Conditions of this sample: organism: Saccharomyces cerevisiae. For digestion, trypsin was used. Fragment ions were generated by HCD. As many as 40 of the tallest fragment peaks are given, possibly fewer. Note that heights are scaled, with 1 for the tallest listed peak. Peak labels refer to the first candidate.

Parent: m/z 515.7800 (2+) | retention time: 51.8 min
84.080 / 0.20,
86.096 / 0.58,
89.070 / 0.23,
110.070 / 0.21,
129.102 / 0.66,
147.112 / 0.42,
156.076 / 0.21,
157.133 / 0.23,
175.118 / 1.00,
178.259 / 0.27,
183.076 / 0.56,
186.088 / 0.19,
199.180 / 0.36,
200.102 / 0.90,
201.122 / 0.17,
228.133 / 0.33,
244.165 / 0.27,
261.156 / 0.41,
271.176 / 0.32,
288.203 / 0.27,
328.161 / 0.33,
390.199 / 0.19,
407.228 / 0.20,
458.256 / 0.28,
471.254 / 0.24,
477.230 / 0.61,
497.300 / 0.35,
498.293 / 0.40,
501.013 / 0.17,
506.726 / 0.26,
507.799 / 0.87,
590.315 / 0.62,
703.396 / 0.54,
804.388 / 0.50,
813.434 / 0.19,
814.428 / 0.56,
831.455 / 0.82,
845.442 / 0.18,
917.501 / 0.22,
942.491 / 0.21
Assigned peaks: 147.112 -> y1 +K, 261.156 -> y2 +N, 390.199 -> y3 +E, 477.230 -> y4 +S, 590.315 -> y5 +L, 703.396 -> y6 +I, 831.455 -> y7 +Q, 200.102 -> b2 +AQ, 328.161 -> b3 +Q, 129.102 -> y1-H2O, 814.428 -> y7-NH3, 407.228 -> y7-H2O++, 942.491 -> y8-NH3, 471.254 -> y8-H2O++, 183.076 -> b2-NH3, 201.122 -> int. LS, 84.080 -> imm K-NH3, 86.096 -> imm L/I
Peptide call: AQQILSENK (0.99)
Modified residues: none | Formula: C43H75N13O16 | Precursor mass error: -0.0 ppm | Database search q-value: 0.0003 | Measured neutral mass: 1029.545 Da | Stretches of unproven order: A1-Q2